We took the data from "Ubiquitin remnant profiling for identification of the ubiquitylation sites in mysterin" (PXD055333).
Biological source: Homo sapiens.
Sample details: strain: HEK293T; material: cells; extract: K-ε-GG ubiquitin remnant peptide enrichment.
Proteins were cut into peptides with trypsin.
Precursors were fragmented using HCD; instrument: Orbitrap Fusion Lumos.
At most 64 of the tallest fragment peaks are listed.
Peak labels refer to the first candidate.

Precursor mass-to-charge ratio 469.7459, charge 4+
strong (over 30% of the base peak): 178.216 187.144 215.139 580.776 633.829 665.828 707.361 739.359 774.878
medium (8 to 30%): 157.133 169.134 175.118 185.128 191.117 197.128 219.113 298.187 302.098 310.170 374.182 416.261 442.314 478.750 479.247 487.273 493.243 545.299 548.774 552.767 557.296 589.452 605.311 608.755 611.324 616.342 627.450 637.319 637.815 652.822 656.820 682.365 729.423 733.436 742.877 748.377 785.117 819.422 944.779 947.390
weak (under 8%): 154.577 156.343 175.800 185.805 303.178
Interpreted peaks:
mz,ion
175.118,y1
611.324,y5
682.365,y6
819.422,y7
478.750,y8++
580.776,y10++
637.319,y11++
665.828,y12++
739.359,y13++
493.243,y13+++
774.878,y14++
215.139,b2
479.247,b14+++
548.774,y10-CH4SO++
633.829,y12-CH4SO++
656.820,y12-H2O++
707.361,y13-CH4SO++
742.877,y14-CH4SO++
197.128,b2-H2O
652.822,b13-H2O++
187.144,a2
157.133,int LA-CO
185.128,int LA
191.117,int AF-CO
219.113,int AF
Top candidate: LTLAFGIGM(ox)HHAGLHER
Est. probability: 99%
PTMs: oxidation on M9
Precursor error: -1.5 ppm
Intensity explained: 62%
From protein: Activating signal cointegrator 1 complex subunit 3 (ASCC3, Q8N3C0)
Residues the ladder does not order: L1-T2, G8-M9, G13-L14, H15-E16